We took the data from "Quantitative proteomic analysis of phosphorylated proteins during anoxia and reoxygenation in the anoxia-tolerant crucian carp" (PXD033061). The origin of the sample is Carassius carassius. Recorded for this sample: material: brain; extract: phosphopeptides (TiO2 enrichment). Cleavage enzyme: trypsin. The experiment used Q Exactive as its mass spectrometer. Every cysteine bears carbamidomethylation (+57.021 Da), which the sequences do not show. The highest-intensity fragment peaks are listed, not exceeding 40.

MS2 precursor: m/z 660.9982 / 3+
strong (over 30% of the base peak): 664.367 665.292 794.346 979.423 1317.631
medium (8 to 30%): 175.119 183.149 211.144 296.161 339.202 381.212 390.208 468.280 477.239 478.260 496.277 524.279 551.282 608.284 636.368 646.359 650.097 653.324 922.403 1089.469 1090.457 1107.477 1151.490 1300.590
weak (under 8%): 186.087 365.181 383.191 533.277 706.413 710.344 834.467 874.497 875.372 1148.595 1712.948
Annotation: [(175.12, "y1"), (183.15, "internal-LP-CO"), (186.09, "internal-QG"), (211.14, "internal-LP"), (296.16, "internal-PPT"), (339.20, "internal-PLQ"), (383.19, "internal-PPTS"), (390.21, "y3"), (477.24, "y4"), (496.28, "internal-PPTSL"), (524.28, "internal-PLQGQ"), (533.28, "b6-H2O"), (551.28, "b6"), (608.28, "y5"), (636.37, "a7"), (646.36, "b7-H2O"), (653.32, "internal-PLQGQE"), (664.37, "b7"), (665.29, "y6"), (794.35, "y7"), (874.50, "b9"), (922.40, "y8"), (979.42, "y9"), (1089.47, "y10-H2O"), (1090.46, "y10-NH3"), (1107.48, "y10"), (1300.59, "y12-NH3"), (1317.63, "y12")]
Top hit: PAPPTSLPLQGQEGMSSQR - confident
PTMs: none
Chemical formula: C83H137N25O29S
Theoretical neutral mass: 1979.9735 Da
Precursor mass error: -0.4 ppm
Matched intensity: 88%
Source protein: Protein prune homolog 2 (LOC113083900, A0A6P6NNN5)